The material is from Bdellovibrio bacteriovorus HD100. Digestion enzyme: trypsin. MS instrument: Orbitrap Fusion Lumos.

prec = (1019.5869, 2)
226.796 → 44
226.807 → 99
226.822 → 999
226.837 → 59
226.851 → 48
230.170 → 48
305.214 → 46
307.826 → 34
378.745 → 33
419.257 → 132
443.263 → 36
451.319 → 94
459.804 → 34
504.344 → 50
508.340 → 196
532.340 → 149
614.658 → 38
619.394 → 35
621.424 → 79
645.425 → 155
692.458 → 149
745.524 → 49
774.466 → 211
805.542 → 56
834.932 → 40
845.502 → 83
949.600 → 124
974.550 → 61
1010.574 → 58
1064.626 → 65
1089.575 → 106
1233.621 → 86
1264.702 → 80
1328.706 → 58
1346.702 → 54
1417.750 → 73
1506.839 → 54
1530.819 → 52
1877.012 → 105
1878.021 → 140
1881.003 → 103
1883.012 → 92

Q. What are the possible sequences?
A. {"(+304.21)-NILEAEDGSIALGK(+304.21)": "very strong"}

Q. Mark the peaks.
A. b4 = 774.466; y2 = 508.340; b3 = 645.425; y4 = 692.458; b2 = 532.340; b1 = 419.257; y7 = 949.600; b7 = 1089.575; y1 = 451.319; b9 = 1233.621; b5 = 845.502; y10 = 1264.702; y3 = 621.424; b11 = 1417.750; y8 = 1064.626; b6 = 974.550; b10-H2O = 1328.706; prec-H2O(2+) = 1010.574; y5 = 805.542; y12 = 1506.839; b10 = 1346.702; b12 = 1530.819; a2 = 504.344; cleaved tag = 305.214

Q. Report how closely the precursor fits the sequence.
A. The calculated m/z equals 1019.5874; accordingly, the error equals -0.5 ppm.

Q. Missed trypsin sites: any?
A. Zero.

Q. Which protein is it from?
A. Response regulator (B9G79_02310, A0A1Z3N4T7), residues 34 to 47.